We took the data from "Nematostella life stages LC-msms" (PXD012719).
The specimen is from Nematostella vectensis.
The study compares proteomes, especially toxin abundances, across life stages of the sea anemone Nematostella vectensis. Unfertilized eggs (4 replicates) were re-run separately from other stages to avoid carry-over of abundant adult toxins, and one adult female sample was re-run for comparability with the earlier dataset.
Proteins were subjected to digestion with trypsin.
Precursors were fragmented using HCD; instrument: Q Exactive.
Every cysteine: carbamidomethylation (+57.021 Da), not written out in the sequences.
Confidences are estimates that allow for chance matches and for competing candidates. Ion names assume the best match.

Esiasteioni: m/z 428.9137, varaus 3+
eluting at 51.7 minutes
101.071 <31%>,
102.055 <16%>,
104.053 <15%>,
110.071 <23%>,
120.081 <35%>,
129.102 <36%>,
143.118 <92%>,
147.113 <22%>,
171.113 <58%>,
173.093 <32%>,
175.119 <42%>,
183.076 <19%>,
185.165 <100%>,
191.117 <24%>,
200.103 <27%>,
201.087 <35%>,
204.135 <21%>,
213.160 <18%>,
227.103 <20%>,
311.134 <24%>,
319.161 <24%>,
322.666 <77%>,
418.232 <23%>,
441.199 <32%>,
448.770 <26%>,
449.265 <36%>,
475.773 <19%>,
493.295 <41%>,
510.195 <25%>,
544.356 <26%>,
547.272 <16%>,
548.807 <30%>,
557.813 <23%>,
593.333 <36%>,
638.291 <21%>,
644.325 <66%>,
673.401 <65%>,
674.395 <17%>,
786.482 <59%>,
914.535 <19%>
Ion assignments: {"175.119": "y1+", "544.356": "y4+", "673.401": "y5+", "786.482": "y6+", "914.535": "y7+", "493.295": "y8++", "557.813": "y9++", "593.333": "y10++", "171.113": "b2+", "448.770": "y7-H2O++", "449.265": "y7-NH3++", "548.807": "y9-H2O++", "143.118": "a2+", "173.093": "internal AE-CO", "183.076": "internal AE-H2O", "200.103": "internal AQ", "201.087": "internal AE", "101.071": "immonium Q", "102.055": "immonium E"}
Proposed sequence: VAEAQIEQLKR
Assignment confidence: secure, 99%
Modifications: none
Elemental formula: C55H97N17O18
Calculated monoisotopic mass: 1283.7197 Da
Mass error: -0.4 ppm
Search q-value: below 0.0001
Organism: Nematostella vectensis
Order taken from the database: Q8-K10